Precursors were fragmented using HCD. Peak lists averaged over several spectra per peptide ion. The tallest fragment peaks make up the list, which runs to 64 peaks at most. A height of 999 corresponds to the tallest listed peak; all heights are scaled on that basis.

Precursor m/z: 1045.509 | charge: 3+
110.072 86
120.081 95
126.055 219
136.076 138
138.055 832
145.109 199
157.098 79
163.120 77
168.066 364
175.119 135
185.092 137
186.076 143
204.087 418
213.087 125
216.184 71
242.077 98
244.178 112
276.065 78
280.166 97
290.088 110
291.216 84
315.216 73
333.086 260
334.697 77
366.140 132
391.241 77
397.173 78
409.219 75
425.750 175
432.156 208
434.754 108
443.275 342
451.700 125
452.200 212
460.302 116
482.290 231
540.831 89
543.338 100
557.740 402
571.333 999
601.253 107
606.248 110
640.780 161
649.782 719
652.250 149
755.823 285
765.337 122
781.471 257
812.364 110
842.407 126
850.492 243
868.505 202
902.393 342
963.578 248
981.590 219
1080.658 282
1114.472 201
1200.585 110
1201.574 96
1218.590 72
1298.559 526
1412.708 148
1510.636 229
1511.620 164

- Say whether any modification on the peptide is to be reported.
  Yes. Reportable: an iTRAQ 4-plex tag on the N-terminus, carbamidomethylation on C11 and phosphorylation on Y23.

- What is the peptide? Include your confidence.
  (+144.10)-VAQQPLSLVGC(+57.02)DVLPDPSPDHLY(+79.97)SFR
Estimated confidence: secure, 99%

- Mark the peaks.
  110.072 → Imm-H
120.081 → Imm-F
136.076 → Imm-Y
145.109 → whole tag
157.098 → int. VG
175.119 → y1
185.092 → int. PS
213.087 → int. PD
216.184 → a1
244.178 → b1
276.065 → int. C(+57.02)D
315.216 → b2
333.086 → int. GC(+57.02)D
397.173 → int. PDPS
409.219 → y3
432.156 → int. VGC(+57.02)D
443.275 → b3
451.700 → y6 2+
543.338 → a4
557.740 → y8 2+
571.333 → b4
601.253 → y9 2+
640.780 → y10-H2O 2+
649.782 → y10 2+
652.250 → y4
755.823 → y12 2+
765.337 → y5
781.471 → b6
812.364 → y13 2+
850.492 → b7-H2O
868.505 → b7
902.393 → y6
963.578 → b8-H2O
981.590 → b8
1080.658 → b9
1114.472 → y8
1298.559 → y10
1510.636 → y12
1511.620 → y12 M+1

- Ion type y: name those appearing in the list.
  y1, y3, y4, y5, y6, y8, y9, y10, y12 and y13.

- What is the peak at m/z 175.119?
  m/z 175.119 is y1: the last residue (R), charge 1+.

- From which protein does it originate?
  Actin filament-associated protein 1-like 2 (Afap1l2, Q5DTU0), residues 391 to 416.

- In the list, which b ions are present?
  b1, b2, b3, b4, b6, b7, b8 and b9.